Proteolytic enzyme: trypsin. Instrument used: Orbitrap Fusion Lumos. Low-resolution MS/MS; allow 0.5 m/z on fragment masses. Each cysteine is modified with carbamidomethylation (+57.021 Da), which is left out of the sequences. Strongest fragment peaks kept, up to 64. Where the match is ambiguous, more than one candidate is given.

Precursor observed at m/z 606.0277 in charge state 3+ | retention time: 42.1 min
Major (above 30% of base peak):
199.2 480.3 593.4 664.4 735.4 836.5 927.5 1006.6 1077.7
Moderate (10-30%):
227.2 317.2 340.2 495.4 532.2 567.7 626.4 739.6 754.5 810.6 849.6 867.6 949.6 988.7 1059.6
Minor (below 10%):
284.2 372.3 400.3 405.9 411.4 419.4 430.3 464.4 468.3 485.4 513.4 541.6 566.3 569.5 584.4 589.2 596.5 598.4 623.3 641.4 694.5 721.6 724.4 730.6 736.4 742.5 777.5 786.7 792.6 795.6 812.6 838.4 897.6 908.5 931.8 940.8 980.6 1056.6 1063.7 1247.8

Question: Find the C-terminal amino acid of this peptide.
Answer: Arginine, written R.

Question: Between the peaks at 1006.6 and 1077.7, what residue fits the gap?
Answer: The gap equals 71.1 and corresponds to alanine (A), which has a residue mass of 71.0.

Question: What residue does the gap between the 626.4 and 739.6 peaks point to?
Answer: The match is leucine or isoleucine (L/I): gap 113.2, residue mass 113.1.

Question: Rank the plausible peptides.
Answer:
1) LIIAGTGIAGLTAAIYAAR, probability 0.99

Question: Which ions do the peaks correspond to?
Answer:
ion	m/z
y8+	836.5
y6+	664.4
y7+	735.4
y5+	593.4
y4+	480.3
y10+	1006.6
y11+	1077.7
a2+	199.2
b2+	227.2
b10+	867.6
y11-H2O+	1059.6
b8+	739.6
y9+	949.6
b7+	626.4
y3+	317.2
b10-H2O+	849.6
b3+	340.2
b9+	810.6
y17++	795.6
b11+	980.6
b8-H2O+	721.6
b4+	411.4
y15-H2O++	694.5
b12-H2O+	1063.7
y13+	1247.8
a7+	598.4
y7+ isotope	736.4
b9-H2O+	792.6
b12++	541.6
b9++	405.9
b5+	468.3
b18-H2O++	812.6
b6+	569.5